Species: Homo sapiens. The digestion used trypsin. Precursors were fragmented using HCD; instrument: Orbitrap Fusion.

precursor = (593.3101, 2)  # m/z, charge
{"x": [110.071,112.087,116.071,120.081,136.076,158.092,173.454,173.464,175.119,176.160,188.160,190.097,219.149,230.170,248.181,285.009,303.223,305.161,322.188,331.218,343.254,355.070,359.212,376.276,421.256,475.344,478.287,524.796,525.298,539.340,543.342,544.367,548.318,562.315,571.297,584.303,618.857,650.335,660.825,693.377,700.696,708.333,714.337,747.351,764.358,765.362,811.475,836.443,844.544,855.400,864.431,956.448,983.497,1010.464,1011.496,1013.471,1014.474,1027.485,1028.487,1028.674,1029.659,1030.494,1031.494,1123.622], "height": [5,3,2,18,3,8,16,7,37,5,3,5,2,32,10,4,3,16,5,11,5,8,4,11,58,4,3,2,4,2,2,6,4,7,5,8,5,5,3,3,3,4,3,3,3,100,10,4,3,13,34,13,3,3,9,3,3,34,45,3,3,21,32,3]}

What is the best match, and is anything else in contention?
[+229.1629]-TFDGDVFR (firm, 99%)

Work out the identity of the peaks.
112.09 (imm. R-NH3), 120.08 (imm. F), 158.09 (y1-NH3+), 175.12 (y1+), 230.17 (cleaved tag), 303.22 (a1+), 305.16 (y2-NH3+), 322.19 (y2+), 331.22 (b1+), 421.26 (y3+), 478.29 (b2+), 584.30 (prec-H2O++), 650.34 (b4+), 708.33 (y6+), 747.35 (b5-H2O+), 765.36 (b5+), 855.40 (y7+), 864.43 (b6+), 983.50 (a7+), 1011.50 (b7+)

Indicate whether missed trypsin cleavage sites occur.
The peptide contains none.

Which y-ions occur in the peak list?
y1, y2, y3, y6 and y7.

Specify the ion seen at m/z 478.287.
m/z 478.287 is due to b2+, that is, the first 2 residues (TF), charge 1+.

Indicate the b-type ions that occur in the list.
b1, b2, b4, b5, b6 and b7.